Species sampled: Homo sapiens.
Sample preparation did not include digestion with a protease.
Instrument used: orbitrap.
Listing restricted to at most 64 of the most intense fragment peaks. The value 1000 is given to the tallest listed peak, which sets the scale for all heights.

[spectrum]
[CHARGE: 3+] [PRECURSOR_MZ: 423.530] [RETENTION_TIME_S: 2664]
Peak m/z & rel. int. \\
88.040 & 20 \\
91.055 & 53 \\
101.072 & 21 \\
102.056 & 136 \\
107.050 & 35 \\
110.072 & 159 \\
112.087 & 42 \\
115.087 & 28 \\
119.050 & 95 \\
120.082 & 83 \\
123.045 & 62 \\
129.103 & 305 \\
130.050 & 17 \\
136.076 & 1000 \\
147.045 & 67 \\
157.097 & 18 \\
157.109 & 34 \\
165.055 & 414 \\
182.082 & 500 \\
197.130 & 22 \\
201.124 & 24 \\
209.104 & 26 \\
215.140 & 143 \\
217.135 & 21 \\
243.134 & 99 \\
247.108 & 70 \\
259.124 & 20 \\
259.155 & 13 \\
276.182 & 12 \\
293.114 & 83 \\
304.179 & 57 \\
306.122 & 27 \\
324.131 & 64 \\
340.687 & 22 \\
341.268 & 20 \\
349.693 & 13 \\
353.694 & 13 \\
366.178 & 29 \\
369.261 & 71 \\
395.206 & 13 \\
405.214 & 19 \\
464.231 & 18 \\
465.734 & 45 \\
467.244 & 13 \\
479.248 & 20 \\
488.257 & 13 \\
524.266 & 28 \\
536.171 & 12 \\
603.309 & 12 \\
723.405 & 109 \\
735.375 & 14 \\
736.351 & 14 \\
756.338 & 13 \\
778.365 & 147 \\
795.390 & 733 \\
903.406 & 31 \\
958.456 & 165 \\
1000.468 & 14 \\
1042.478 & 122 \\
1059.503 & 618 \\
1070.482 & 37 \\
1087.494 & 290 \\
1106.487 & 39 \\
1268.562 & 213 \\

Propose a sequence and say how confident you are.
RFYGRDYEY (confident)

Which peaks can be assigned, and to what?
m/z 88.040: D immonium
m/z 102.056: E immonium
m/z 112.087: R-17 immonium
m/z 120.082: F immonium
m/z 136.076: Y immonium
m/z 182.082: y1
m/z 276.182: a2
m/z 293.114: y2-18
m/z 304.179: b2
m/z 340.687: b5^2
m/z 467.244: b3
m/z 524.266: b4
m/z 778.365: b6-17
m/z 795.390: b6
m/z 958.456: b7
m/z 1059.503: a8
m/z 1070.482: b8-17
m/z 1087.494: b8